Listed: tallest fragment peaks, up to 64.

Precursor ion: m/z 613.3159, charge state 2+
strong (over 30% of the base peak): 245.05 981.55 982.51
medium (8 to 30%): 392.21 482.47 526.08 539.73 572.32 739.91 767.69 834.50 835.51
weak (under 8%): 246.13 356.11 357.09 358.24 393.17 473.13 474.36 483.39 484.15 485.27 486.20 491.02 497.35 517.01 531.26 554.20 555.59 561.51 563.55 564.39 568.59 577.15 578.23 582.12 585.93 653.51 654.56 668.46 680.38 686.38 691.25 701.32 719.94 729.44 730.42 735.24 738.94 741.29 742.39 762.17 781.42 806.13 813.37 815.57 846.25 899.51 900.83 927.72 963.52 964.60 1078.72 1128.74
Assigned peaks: y2 = 245.05, y3 = 392.21, y3 isotope = 393.17, b8-H2O++ = 482.47, b4 = 485.27, b4 isotope = 486.20, b9++ = 539.73, b5 = 572.32, y6 = 741.29, b7 = 834.50, b7 isotope = 835.51, b8-H2O = 963.52, b8 = 981.55, b8 isotope = 982.51, b9 = 1078.72
Peptide: KAVWSYVFPE, probability 99%
PTMs: none | Chemical formula: C61H84N12O15 | Error: -0.5 ppm | From protein: Dolichyl-diphosphooligosaccharide--protein glycosyltransferase subunit 1 (ost1, Q10176) | Observed mass: 1224.617 Da | Order not fixed by the main ion series: K1-W4, Y6-V7

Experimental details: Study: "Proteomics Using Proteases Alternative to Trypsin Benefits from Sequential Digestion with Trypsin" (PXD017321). The sample originates from Schizosaccharomyces pombe OY26. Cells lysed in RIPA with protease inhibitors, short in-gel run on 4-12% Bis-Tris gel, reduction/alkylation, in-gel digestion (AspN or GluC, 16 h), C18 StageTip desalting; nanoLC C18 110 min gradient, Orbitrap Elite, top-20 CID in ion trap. Experimental condition: strain: oy26; material: whole cell lysate; extract: in-gel digest with GluC. Peptides were produced with Glu-C as the protease. Acquisition: CID on LTQ Orbitrap Elite. Low-resolution MS/MS; allow 0.5 m/z on fragment masses.